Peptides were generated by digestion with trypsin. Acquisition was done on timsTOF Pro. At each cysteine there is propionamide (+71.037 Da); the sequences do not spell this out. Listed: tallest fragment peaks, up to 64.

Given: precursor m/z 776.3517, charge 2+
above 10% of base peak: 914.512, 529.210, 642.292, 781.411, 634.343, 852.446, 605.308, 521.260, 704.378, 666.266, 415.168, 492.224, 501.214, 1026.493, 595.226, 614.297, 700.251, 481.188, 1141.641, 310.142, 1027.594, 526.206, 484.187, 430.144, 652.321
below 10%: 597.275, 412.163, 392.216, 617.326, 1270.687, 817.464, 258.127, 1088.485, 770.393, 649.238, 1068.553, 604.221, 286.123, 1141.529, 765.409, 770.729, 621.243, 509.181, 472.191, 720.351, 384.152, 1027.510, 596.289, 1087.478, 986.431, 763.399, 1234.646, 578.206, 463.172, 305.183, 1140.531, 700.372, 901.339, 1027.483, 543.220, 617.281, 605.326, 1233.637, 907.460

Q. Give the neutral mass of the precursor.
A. It comes to 1550.689 Da, via (m/z − 1.00728) × 2.

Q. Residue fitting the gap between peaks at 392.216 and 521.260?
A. Gap 129.044: glutamate (E), residue mass 129.043.

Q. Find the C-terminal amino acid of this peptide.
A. Residue: lysine (K).

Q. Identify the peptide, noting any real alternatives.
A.
1. [Gln->pyro-Glu]-QWNNCAFLESSAK [99%]

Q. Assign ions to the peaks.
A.
305.183: y3
392.216: y4
412.163: b3
509.181: b4-NH3
521.260: y5
526.206: b4
634.343: y6
700.251: b5
763.399: y7-H2O
781.411: y7
852.446: y8
901.339: b7-NH3
1026.493: y9
1140.531: y10
1141.529: y10 iso1

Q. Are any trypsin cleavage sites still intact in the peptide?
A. None present.

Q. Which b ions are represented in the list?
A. b3, b4 and b5.

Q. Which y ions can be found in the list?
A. y3, y4, y5, y6, y7, y8, y9 and y10.